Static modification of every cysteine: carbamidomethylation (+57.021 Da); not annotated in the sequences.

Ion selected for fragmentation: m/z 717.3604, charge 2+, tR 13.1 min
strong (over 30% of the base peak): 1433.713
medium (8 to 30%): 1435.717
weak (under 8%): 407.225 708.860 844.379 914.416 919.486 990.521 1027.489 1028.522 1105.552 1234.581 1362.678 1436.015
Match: AKEDAEQAALPYK
Certainty: 99%
PTMs: none; Calculated monoisotopic mass: 1432.7198 Da; Precursor error: -9.5 ppm; Explained intensity: 88%; Cleavages seen: 7 of 12; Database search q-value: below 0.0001; Species: Periconia digitata; Measured neutral mass: 1432.706 Da
Ions assigned: 1433.713: p, 407.225: y3, 1027.489: b10, 914.416: b9, 1234.581: y11, 1362.678: y12, 990.521: y9, 708.860: p-17(2+), 1105.552: y10, 919.486: y8

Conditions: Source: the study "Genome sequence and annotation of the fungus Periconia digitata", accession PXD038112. Organism(s): Periconia digitata. Sample details: strain: Y3 (CNCM I-4278); material: mycelium. Proteins were subjected to digestion with trypsin. Measured on timsTOF Pro.